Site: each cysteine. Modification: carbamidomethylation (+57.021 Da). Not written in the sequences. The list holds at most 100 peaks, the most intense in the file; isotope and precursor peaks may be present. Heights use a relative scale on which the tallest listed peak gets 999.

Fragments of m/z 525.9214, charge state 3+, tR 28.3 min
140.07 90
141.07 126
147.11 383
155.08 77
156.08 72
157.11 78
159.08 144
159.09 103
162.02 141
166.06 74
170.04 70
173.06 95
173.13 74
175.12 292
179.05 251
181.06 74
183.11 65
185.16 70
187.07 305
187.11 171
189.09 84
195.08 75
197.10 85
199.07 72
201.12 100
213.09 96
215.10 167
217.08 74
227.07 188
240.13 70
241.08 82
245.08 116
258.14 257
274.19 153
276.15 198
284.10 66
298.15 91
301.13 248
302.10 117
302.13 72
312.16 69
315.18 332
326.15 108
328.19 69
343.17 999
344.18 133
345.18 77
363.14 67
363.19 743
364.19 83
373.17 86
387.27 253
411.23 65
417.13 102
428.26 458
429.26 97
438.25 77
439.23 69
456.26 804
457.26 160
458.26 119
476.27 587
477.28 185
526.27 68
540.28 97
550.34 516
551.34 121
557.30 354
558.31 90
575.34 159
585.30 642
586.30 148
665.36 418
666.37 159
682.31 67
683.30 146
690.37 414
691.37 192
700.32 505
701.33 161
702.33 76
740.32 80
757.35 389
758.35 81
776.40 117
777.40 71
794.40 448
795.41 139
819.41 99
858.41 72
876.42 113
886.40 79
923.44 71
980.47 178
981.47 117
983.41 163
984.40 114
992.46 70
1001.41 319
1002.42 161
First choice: RGELEDGEDVLSEK - confident, 99%
Elemental formula: C64H106N18O28; Calculated monoisotopic mass: 1574.7424 Da; Precursor error: -0.0 ppm; Cleavages seen: 11 of 13; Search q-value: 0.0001
Fragment annotation:
b3 343.17
b4 456.26
y3 363.19
b5 585.30
y4 476.27
b6 700.32
a4 428.26
y6 690.37
b7 757.35
y1 147.11
a5 557.30
a3 315.18
b9 1001.41
int(GE) 187.07
y2-H2O 258.14
y2 276.15
y6 13C 691.37
int(ED-H2O) 227.07
y4 13C 477.28
int(DV-CO) 187.11
int(DV) 215.10
b9-H2O 983.41
b6 13C 701.33
b9 13C 1002.42
b4 13C 457.26
y5 575.34
b5 13C 586.30
b6-NH3 683.30
int(GE-CO) 159.08
b3 13C 344.18
y4-H2O 458.26
int(EDG) 302.10
int(ED) 245.08
b9-H2O 13C 984.40
y8 876.42
b3-NH3 326.15
int(DGED) 417.13
int(LS) 201.12
y7 819.41
a4 13C 429.26
int(DG) 173.06
a5 13C 558.31
b2-NH3 197.10
int(SE-CO) 189.09
y3 13C 364.19
b7 13C 758.35
b7-NH3 740.32
b8 886.40
b4-H2O 438.25
y3-H2O 345.18
b6 13C2 702.33
int(SE) 217.08
int(LS-CO) 173.13
int(SE-H2O) 199.07
b4-NH3 439.23
int(DVL) 328.19
b6-H2O 682.31
int(LS-H2O) 183.11

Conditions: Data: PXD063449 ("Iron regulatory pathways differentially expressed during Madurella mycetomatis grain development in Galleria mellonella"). The material is from Madurella mycetomatis. Enzyme used for proteolysis: trypsin. Instrument: Q Exactive, HCD.